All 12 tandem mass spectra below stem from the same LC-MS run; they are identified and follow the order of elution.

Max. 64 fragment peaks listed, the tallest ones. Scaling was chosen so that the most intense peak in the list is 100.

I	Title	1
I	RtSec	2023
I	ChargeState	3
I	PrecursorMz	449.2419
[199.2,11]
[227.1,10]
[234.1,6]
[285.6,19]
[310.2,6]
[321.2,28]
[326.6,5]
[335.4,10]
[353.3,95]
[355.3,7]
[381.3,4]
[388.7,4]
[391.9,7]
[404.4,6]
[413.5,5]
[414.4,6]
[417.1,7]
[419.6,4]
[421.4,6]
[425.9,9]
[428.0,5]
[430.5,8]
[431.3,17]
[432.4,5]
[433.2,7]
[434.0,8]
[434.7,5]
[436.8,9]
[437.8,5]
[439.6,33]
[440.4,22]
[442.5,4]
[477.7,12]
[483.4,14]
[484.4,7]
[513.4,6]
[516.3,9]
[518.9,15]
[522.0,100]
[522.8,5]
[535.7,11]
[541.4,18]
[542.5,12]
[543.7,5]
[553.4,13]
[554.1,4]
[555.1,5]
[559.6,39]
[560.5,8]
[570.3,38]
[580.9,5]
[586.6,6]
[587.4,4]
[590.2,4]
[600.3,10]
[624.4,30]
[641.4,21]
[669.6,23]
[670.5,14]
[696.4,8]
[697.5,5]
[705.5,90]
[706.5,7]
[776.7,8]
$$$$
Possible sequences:
1) VEANVGAPQVAYK | very strong, 99%
Formula: C60H96N16O19
Calculated monoisotopic mass: 1344.7038 Da
Precursor error: +0.1 ppm
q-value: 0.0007
Labelled peaks:
b6^2+ 285.6
y2 310.2
b7^2+ 321.2
y6^2+ 353.3
y3 381.3
b4 414.4
b9^2+ 434.0
b10^2+ 483.4
b5 513.4
b11^2+ 518.9
y11^2+ 559.6
b6 570.3
b12^2+ 600.3
b7 641.4
y6 705.5
y6 13C 706.5

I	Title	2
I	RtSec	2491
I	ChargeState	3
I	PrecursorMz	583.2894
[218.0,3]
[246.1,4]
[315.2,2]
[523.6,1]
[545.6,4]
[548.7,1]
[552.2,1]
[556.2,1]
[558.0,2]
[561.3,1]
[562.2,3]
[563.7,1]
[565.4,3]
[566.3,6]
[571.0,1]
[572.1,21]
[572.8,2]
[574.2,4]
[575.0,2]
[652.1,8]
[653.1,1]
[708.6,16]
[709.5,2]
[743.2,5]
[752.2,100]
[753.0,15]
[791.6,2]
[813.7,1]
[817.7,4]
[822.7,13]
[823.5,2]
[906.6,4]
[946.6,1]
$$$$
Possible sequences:
1) NMSIEQQAEEVDKVK | very strong, 99%
Formula: C72H122N20O28S
Calculated monoisotopic mass: 1746.8458 Da
Precursor error: +0.3 ppm
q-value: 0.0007
Species: Butyrivibrio fibrisolvens
Labelled peaks:
a2 218.0
b10-H2O^2+ or b10-NH3^2+ 572.1
y11^2+ 652.1
y12^2+ 708.6
y13^2+ or b13^2+ 752.2
y14^2+ 817.7

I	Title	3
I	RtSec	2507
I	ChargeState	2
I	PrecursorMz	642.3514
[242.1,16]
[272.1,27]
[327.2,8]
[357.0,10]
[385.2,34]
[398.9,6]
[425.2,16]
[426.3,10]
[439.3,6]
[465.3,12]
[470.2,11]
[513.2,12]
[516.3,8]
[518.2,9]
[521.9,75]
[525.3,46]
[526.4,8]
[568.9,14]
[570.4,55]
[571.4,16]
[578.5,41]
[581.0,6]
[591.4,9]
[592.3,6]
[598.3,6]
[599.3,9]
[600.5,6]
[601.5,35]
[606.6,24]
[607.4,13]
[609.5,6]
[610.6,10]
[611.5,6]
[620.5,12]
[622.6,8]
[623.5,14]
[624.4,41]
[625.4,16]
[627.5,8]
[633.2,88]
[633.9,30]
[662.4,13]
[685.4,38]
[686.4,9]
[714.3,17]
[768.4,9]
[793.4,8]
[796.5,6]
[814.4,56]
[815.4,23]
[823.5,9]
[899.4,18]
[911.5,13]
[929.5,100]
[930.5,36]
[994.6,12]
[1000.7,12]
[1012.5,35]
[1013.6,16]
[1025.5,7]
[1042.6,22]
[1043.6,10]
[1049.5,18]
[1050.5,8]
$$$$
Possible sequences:
1) AGLLDEDGKLPR | very strong, 99%
Formula: C55H94N16O19
Calculated monoisotopic mass: 1282.6881 Da
Precursor error: +0.1 ppm
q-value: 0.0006
Species: Butyrivibrio fibrisolvens
Labelled peaks:
b3 242.1
y2 272.1
a4 327.2
y3 385.2
y8^2+ 465.3
b5 470.2
y9^2+ 521.9
y5 570.4
y5 13C 571.4
y10^2+ 578.5
b6 599.3
prec-H2O^2+ 633.2
y6 685.4
y6 13C 686.4
b7 714.3
y7-H2O 796.5
y7 814.4
y7 13C 815.4
b9 899.4
y8 929.5
y8 13C 930.5
b10-H2O 994.6
b10 1012.5
b10 13C 1013.6
y9-NH3 1025.5
y9 1042.6
y9 13C 1043.6

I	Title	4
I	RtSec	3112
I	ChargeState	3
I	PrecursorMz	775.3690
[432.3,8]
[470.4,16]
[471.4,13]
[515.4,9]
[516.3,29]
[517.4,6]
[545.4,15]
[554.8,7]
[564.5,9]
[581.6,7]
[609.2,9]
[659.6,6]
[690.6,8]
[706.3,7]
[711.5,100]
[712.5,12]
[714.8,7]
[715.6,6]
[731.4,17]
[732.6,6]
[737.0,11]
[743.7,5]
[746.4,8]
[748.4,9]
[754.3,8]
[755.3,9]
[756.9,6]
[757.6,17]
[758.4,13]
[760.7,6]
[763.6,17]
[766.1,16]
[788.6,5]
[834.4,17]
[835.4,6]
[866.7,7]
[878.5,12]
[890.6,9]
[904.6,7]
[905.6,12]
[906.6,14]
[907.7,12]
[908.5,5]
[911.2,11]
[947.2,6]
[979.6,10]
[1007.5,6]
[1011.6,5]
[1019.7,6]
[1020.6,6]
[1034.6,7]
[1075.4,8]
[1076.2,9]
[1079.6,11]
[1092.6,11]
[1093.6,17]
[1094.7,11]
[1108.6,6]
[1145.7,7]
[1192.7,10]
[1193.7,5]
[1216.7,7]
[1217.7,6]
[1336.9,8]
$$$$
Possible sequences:
1) MPSAVGYQPTLATEM[+15.9949]GELQER | strong, 90%
Formula: C98H158N26O35S2
Calculated monoisotopic mass: 2323.0824 Da
Precursor error: +1.2 ppm
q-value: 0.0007
Labelled peaks:
y3 432.3
y4 545.4
y9^2+ 554.8
b11-H2O^2+ 564.5
b12^2+ 609.2
b13^2+ 659.6
b7 706.3
y6 731.4
y6 13C 732.6
y13-H2O^2+ 737.0
b15-H2O^2+ 788.6
b8 834.4
b8 13C 835.4
y7 878.5
b17^2+ 890.6
y16-H2O^2+ 911.2
b18^2+ 947.2
y8 1007.5
y9 1108.6
b11 1145.7
b12 1216.7
b12 13C 1217.7

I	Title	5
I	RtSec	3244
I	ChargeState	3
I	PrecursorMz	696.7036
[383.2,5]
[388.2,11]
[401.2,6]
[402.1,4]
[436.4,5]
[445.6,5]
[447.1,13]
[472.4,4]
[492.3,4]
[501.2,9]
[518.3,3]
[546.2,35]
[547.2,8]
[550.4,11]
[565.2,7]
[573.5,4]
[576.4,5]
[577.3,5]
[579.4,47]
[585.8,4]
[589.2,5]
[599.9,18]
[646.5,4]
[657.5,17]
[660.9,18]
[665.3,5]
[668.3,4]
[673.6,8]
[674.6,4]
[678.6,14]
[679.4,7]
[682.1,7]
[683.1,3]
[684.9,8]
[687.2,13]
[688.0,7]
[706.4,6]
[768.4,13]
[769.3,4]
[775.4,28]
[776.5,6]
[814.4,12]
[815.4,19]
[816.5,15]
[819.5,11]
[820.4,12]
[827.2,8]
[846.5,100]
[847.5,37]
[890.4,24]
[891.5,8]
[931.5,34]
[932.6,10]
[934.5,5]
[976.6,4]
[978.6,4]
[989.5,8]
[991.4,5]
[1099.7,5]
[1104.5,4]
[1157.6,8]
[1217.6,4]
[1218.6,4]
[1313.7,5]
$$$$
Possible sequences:
1) KIVEQGIYPAVDPLESSSR | strong, 90%
Formula: C92H150N24O31
Calculated monoisotopic mass: 2087.0899 Da
Precursor error: -0.4 ppm
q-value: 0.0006
Labelled peaks:
y7^2+ 388.2
y4 436.4
b10^2+ 550.4
y5 565.2
y11^2+ 579.4
b11^2+ 599.9
b12^2+ 657.5
y12^2+ 660.9
b7 768.4
b7 13C 769.3
y7 775.4
y7 13C 776.5
b15^2+ 827.2
y8 890.4
y8 13C 891.5
b8 931.5
b8 13C 932.6
y9 989.5
b10 1099.7
y11 1157.6
b12 1313.7

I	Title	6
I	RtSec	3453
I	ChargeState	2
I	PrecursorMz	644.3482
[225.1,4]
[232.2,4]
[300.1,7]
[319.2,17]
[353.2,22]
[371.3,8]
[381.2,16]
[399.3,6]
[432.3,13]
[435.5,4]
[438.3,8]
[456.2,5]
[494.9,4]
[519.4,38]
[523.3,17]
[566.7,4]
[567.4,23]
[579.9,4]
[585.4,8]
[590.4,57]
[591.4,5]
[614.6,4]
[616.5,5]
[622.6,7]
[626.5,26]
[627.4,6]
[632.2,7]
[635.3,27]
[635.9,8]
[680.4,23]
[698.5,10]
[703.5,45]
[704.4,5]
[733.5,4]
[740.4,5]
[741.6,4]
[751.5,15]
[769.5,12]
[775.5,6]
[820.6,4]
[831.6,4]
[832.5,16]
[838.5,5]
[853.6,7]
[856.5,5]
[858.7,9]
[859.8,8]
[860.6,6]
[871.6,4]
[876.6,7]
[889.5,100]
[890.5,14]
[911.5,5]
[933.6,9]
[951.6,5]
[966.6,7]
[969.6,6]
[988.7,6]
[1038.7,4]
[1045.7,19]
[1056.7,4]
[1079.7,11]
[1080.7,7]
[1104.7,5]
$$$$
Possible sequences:
1) ELGVGEIASLSGR | very strong, 99%
Formula: C54H94N16O20
Calculated monoisotopic mass: 1286.6830 Da
Precursor error: -0.9 ppm
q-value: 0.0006
Species: Butyrivibrio fibrisolvens
Labelled peaks:
b2-H2O 225.1
y2 232.2
b3 300.1
y3 319.2
a4 371.3
b4-H2O 381.2
b4 399.3
y4 432.3
b5-H2O 438.3
b5 456.2
y10^2+ 494.9
y5 519.4
y11^2+ 523.3
b6-H2O 567.4
y12^2+ 579.9
b6 585.4
y6 590.4
y6 13C 591.4
prec-H2O^2+ 635.3
b7-H2O 680.4
b7 698.5
y7 703.5
y7 13C 704.4
b8-H2O 751.5
b8 769.5
y8 832.5
b9-H2O 838.5
b9 856.5
y9-H2O 871.6
y9 889.5
y9 13C 890.5
b10-H2O 951.6
b10 969.6
y10 988.7
b11-H2O 1038.7
y11 1045.7
b11 1056.7

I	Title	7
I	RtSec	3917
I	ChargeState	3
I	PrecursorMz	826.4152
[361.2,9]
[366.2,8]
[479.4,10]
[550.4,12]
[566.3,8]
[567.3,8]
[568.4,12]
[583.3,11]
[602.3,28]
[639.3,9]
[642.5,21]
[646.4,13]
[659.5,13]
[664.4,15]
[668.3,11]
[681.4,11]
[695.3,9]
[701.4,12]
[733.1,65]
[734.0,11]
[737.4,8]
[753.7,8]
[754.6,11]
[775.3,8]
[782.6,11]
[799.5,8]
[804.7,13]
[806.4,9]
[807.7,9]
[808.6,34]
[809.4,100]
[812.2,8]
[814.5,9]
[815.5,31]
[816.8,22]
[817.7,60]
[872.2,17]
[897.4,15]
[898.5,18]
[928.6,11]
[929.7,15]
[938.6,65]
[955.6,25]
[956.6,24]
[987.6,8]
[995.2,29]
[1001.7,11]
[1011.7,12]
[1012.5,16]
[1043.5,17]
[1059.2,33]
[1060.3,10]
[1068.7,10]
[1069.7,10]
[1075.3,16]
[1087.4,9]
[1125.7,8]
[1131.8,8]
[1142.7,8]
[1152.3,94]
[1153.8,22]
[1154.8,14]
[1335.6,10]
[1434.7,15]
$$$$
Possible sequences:
1) SQIFSTAADNQTAVDINVLQGER | very strong, 99%
Formula: C104H169N31O39
Calculated monoisotopic mass: 2476.2194 Da
Precursor error: +1.8 ppm
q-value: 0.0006
Species: Butyrivibrio fibrisolvens
Labelled peaks:
y3 361.2
y5 602.3
b6-H2O 646.4
b13-H2O^2+ 659.5
b6 664.4
b13^2+ 668.3
y6 701.4
b15^2+ 775.3
b8 806.4
y7 815.5
y16^2+ 872.2
y8 928.6
b18^2+ 938.6
b19^2+ 995.2
y19^2+ 1001.7
y9 1043.5
b20^2+ 1059.2
y20^2+ 1075.3
y21^2+ 1131.8
y10 1142.7
b22^2+ 1152.3
b13 1335.6
b14 1434.7

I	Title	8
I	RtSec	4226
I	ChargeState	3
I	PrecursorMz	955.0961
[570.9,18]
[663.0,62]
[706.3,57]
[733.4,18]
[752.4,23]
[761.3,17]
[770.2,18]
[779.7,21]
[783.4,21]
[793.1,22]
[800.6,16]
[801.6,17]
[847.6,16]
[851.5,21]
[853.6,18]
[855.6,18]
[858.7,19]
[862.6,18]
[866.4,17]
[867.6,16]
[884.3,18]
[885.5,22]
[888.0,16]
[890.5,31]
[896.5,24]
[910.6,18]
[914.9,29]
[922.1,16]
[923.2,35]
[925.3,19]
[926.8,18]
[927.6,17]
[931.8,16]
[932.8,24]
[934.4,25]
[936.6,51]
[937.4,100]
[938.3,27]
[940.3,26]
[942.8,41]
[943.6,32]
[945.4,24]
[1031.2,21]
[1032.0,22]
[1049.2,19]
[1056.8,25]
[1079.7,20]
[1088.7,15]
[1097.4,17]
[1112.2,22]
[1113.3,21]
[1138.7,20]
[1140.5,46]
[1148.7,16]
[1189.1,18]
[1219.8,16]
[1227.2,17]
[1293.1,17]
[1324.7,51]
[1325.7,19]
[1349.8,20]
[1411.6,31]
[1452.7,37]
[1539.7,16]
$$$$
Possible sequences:
1) AGDGDTGLNTGGMGTFSPSPFYTEEINK | strong, 90%
Formula: C123H183N31O46S
Calculated monoisotopic mass: 2862.2654 Da
Precursor error: +0.4 ppm
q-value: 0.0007
Species: Butyrivibrio fibrisolvens
Labelled peaks:
y9^2+ 570.9
y11^2+ 663.0
y12^2+ 706.3
y6 733.4
b17^2+ 770.2
b19-H2O^2+ 853.6
b19^2+ 862.6
b10-H2O 884.3
y7 896.5
y19^2+ 1032.0
y9 1140.5
b26-H2O^2+ 1293.1
y11 1324.7
y11 13C 1325.7
y12 1411.6
b16 1452.7
b17 1539.7

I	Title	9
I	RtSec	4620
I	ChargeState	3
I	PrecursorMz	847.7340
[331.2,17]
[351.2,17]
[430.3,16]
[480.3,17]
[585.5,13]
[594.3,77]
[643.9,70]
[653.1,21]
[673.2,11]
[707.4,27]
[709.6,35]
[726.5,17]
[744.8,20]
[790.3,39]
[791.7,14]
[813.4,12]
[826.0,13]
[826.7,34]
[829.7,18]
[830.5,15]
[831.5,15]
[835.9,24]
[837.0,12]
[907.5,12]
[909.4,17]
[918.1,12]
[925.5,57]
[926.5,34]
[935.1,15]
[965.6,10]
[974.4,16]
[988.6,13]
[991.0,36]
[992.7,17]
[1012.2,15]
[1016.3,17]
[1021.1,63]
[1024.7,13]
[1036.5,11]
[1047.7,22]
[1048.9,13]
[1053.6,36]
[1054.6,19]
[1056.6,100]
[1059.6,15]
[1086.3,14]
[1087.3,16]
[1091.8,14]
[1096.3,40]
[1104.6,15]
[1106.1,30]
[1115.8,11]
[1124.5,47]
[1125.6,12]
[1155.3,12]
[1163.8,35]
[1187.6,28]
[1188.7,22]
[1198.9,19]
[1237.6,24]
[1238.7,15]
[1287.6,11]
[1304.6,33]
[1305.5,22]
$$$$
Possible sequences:
1) TNDVAGDGTTTATVLAQAM[+15.9949]INEGM[+15.9949]K | very strong, 99%
Formula: C102H173N29O42S2
Calculated monoisotopic mass: 2540.1734 Da
Precursor error: +2.6 ppm
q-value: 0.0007
Species: Butyrivibrio fibrisolvens
Labelled peaks:
b3 331.2
y3 351.2
b4 430.3
y4 480.3
y5 594.3
b14-H2O^2+ 643.9
b14^2+ 653.1
b7 673.2
y6 707.4
b15^2+ 709.6
b16^2+ 744.8
b9-H2O 813.4
b9 831.5
b19^2+ 918.1
y8 925.5
y8 13C 926.5
y18^2+ 935.1
b20-H2O^2+ 965.6
b20^2+ 974.4
y19^2+ 992.7
y20^2+ 1021.1
y21-H2O^2+ 1047.7
y9 1053.6
y9 13C 1054.6
y21^2+ 1056.6
b22^2+ 1096.3
b12 1104.6
y22^2+ 1106.1
y10 1124.5
y10 13C 1125.6
y23^2+ 1163.8
y11 1237.6
y11 13C 1238.7
b14 1304.6
b14 13C 1305.5

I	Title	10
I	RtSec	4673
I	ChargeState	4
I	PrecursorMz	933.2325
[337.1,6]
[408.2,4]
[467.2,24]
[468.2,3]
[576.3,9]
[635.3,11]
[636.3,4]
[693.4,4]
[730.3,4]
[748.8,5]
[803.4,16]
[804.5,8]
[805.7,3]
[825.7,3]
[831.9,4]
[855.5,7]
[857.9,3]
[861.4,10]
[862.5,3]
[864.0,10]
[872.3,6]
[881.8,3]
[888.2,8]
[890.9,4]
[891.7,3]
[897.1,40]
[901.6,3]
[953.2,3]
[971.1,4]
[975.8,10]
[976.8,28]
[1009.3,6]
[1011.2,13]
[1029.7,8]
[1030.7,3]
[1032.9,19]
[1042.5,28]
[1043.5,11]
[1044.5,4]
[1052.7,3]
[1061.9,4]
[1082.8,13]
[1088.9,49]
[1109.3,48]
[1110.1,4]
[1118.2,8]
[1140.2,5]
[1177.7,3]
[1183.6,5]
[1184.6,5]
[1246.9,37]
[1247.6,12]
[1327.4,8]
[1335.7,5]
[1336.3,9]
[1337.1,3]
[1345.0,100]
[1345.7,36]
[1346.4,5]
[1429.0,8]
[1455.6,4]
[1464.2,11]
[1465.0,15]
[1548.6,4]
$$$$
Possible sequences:
1) SALQNATSVASSFLTTEAAVATIKEPVPAAPAPAPGMY | strong, 90%
Formula: C166H265N41O54S
Calculated monoisotopic mass: 3728.8971 Da
Precursor error: +1.0 ppm
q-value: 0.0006
Species: Butyrivibrio fibrisolvens
Labelled peaks:
y4 467.2
y4 13C 468.2
y6 635.3
y6 13C 636.3
y8 803.4
y8 13C 804.5
b9 872.3
b20^2+ 975.8
b21^2+ 1011.2
y11 1042.5
y11 13C 1043.5
b22-H2O^2+ 1052.7
b23-H2O^2+ 1109.3
b25^2+ 1246.9
b13-NH3 1247.6
b27-H2O^2+ 1335.7
b27^2+ 1345.0
b29^2+ 1429.0
b30^2+ 1464.2
b32^2+ 1548.6

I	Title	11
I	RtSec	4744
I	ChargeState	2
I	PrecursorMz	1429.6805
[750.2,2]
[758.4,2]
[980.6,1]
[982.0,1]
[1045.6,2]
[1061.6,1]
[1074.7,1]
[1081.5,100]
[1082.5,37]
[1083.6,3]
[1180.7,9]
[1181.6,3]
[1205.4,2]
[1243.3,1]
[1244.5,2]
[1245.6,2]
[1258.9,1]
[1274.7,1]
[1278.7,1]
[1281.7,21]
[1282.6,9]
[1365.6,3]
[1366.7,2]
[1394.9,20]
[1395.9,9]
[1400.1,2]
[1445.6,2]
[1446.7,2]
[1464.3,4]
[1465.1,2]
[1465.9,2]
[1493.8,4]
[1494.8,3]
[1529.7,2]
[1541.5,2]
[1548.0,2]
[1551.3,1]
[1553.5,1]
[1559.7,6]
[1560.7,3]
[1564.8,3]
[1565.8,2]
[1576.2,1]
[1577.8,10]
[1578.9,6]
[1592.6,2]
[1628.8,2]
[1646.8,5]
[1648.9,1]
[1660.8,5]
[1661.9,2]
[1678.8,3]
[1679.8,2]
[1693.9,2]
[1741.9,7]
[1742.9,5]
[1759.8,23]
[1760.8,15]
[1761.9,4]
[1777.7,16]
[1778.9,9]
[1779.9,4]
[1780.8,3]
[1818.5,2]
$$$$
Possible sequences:
1) DAEDYLGESVSQAVITVPAYFNDAQR | strong, 90%
Formula: C125H188N32O45
Calculated monoisotopic mass: 2857.3406 Da
Precursor error: +2.0 ppm
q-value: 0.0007
Species: Butyrivibrio fibrisolvens
Labelled peaks:
y9 1081.5
y9 13C 1082.5
y10 1180.7
y10 13C 1181.6
y11 1281.7
y11 13C 1282.6
b13 1365.6
b13 13C 1366.7
y12 1394.9
y12 13C 1395.9
y13 1493.8
y13 13C 1494.8
b15-H2O 1559.7
y14 1564.8
y14 13C 1565.8
b15 1577.8
b15 13C 1578.9
b16-H2O 1660.8
b16 1678.8
b16 13C 1679.8
b17-H2O 1759.8
b17 1777.7
b17 13C 1778.9

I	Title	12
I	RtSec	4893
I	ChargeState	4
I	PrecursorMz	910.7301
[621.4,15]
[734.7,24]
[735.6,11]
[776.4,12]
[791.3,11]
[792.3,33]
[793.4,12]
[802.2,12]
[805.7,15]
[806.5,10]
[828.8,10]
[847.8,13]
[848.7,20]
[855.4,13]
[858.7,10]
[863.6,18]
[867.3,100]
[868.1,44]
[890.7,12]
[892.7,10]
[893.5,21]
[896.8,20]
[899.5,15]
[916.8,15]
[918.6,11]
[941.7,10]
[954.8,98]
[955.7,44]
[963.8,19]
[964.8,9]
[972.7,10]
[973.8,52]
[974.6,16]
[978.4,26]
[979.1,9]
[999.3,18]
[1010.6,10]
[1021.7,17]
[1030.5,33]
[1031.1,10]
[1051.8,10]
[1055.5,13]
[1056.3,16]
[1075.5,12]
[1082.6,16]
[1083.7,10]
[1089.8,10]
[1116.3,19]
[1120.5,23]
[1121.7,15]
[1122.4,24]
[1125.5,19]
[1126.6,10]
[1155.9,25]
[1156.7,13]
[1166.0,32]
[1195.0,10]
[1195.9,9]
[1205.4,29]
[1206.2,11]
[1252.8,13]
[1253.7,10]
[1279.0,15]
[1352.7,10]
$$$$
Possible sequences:
1) ADEVLQQAVQGITDLINVPGLINLDFADVQTAMK | strong, 90%
Formula: C160H263N41O53S
Calculated monoisotopic mass: 3638.8866 Da
Precursor error: +1.3 ppm
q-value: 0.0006
Species: Butyrivibrio fibrisolvens
Labelled peaks:
y7 792.3
y7 13C 793.4
b8 855.4
y8 863.6
y16^2+ 867.3
y17^2+ 916.8
b18^2+ 954.8
y18^2+ 973.8
y9 1010.6
y19^2+ 1030.5
b10 1082.6
b10 13C 1083.7
y10 1125.5
y10 13C 1126.6
b12 1252.8
b12 13C 1253.7
y12 1352.7

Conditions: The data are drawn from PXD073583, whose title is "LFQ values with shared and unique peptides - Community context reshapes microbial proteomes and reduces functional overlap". Cell pellets sonicated, proteins separated by SDS-PAGE with in-gel digestion, or S-Trap plus basic pH reversed-phase fractionation for pairwise pellets; supernatants enriched with StrataClean beads then gel. C18 nanoLC, CID data-dependent MS/MS on LTQ Orbitrap, Velos Pro or Elite. The peptides result from digestion with trypsin. The peptide ions were fragmented by CID. The fragment scans are low resolution (about ±0.5 m/z).